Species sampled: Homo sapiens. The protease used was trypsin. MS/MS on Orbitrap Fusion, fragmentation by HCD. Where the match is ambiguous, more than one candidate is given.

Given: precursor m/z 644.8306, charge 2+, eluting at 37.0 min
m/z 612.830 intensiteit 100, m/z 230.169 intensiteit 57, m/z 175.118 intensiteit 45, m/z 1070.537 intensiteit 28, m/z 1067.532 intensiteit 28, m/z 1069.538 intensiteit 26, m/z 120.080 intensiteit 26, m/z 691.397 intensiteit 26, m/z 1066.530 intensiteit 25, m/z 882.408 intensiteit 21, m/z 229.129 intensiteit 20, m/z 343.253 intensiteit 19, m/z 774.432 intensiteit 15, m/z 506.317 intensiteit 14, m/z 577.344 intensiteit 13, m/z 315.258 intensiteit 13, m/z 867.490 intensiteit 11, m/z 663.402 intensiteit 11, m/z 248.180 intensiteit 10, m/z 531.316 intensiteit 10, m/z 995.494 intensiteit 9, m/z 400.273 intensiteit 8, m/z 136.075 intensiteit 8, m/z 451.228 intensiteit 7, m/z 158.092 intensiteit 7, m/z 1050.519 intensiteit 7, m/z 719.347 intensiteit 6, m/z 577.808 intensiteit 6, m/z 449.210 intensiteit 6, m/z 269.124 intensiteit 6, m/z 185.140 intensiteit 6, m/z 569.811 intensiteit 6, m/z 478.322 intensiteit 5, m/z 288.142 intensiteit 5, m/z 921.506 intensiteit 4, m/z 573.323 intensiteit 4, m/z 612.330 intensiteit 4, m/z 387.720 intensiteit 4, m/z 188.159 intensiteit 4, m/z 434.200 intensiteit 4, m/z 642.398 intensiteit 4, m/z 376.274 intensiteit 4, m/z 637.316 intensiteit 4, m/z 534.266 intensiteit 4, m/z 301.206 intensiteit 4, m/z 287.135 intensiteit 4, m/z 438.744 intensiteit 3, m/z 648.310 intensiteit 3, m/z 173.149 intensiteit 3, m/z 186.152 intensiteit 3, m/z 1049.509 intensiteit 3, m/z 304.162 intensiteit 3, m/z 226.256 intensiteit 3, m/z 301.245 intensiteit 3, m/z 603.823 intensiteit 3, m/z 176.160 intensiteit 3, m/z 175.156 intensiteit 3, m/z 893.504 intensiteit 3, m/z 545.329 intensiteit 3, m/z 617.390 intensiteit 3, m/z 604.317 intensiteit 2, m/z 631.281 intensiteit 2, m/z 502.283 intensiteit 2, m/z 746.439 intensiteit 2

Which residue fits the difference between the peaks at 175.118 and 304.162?
A gap of 129.044 fits glutamate (E), residue mass 129.043.

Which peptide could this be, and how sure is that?
[TMT6plex]-LYANM[Oxidation]FER
Confidence: 99%
Alternatives: -

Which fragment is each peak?
175.118: y1 +R
304.162: y2 +E
451.228: y3 +F
343.253: b1 +[TMT6plex]-L
506.317: b2 +Y
691.397: b4 +AN
158.092: y1-NH3
287.135: y2-NH3
434.200: y3-NH3
534.266: y4-CH4SO
648.310: y5-CH4SO
719.347: y6-CH4SO
882.408: y7-CH4SO
774.432: b5-CH4SO
921.506: b6-CH4SO
315.258: a1
478.322: a2
663.402: a4
612.830: prec-CH4SO++
120.080: imm F
136.075: imm Y
230.169: tag ion

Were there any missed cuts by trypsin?
None present.

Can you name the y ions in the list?
y1, y2 and y3.